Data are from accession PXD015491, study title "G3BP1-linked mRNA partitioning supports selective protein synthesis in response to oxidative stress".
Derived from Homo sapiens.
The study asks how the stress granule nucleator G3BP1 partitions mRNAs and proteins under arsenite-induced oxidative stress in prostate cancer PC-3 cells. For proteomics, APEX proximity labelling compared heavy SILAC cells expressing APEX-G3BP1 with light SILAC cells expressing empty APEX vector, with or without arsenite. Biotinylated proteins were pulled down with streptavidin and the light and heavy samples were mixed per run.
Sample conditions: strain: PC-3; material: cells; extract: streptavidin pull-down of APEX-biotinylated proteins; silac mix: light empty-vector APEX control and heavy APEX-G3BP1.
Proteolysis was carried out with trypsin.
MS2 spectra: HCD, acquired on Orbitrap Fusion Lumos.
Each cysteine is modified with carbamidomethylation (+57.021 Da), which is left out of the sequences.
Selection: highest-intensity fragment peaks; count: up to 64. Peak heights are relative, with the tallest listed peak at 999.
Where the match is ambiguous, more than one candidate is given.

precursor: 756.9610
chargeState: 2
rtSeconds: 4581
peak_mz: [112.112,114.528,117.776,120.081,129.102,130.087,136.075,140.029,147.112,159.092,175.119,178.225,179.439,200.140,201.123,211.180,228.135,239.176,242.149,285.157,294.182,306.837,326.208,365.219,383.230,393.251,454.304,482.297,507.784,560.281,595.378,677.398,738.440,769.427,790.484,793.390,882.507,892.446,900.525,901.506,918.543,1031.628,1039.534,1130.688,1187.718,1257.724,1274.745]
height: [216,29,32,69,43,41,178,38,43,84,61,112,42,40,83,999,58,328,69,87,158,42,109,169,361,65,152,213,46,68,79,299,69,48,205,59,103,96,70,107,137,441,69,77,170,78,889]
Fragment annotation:
  147.112 y1 +K
  294.182 y2 +F
  393.251 y3 +V
  677.398 y6 +GNI
  790.484 y7 +L
  918.543 y8 +Q
  1031.628 y9 +L
  1130.688 y10 +V
  1187.718 y11 +G
  1274.745 y12 +S
  239.176 b2 +(+26)-VI
  326.208 b3 +S
  383.230 b4 +G
  482.297 b5 +V
  595.378 b6 +L
  129.102 y1-H2O
  130.087 y1-NH3
  1257.724 y12-NH3
  365.219 b4-H2O
  211.180 a2
  454.304 a5
  200.140 NI-CO internal
  201.123 IS internal
  228.135 NI internal
  242.149 LQ internal
  285.157 LGN internal
  120.081 immonium F
Suggested sequence: (+26)-VISGVLQLGNIVFK
Conf.: 85%
Modifications: an acetaldehyde adduct on the N-terminus | Mass error: -0.1 ppm | Matched intensity: 78% | Cleavages seen: 10 of 13 | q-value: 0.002 | Protein match: Myosin-9 (MYH9, P35579) | Location: 342-355 | Precursor neutral mass: 1511.907 Da | Order not shown by the fragments: V1-I2, G9-I11